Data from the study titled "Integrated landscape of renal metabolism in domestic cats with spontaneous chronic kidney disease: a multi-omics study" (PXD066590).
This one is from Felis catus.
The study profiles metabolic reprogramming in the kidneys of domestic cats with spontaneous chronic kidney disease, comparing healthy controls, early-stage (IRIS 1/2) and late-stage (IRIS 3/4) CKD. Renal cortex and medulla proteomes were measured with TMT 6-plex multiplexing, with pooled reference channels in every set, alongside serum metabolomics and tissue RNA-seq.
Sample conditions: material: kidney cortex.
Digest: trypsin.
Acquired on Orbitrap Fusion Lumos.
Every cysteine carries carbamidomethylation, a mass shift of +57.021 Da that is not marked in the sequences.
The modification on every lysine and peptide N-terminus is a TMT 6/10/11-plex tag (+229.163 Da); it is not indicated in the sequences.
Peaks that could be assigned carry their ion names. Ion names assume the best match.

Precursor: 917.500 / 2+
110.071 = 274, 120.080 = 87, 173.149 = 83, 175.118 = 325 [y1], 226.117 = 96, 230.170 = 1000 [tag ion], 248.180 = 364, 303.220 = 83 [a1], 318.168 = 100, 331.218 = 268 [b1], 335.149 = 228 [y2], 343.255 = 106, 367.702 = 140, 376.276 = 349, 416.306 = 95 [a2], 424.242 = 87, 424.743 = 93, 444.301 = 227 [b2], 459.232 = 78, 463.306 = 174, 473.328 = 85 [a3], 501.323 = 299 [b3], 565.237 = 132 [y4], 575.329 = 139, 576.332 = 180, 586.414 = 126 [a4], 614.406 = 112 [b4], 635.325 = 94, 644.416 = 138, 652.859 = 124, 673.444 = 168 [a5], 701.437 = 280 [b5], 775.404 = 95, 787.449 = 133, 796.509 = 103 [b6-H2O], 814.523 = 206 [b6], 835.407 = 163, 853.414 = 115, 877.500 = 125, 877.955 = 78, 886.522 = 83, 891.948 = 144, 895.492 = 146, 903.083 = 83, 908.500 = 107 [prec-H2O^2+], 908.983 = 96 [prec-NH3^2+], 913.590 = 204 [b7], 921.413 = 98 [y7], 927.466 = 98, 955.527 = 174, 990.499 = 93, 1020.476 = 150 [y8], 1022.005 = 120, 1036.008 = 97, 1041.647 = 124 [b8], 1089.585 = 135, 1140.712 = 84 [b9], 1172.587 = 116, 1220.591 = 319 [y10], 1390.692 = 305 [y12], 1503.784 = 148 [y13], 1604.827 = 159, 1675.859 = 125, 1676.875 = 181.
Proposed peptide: TLGISLVQVETECR 0.99
Modified residues: only the fixed ones
Calculated monoisotopic mass: 1832.9869 Da
Matched intensity: 51%
From protein: Coiled-coil domain-containing protein 22 (CCDC22, A0ABI7W8B4)
Residues: 357-370
Taxon: Felis catus
Precursor neutral mass: 1832.985 Da
Order not shown by the fragments: T11-E12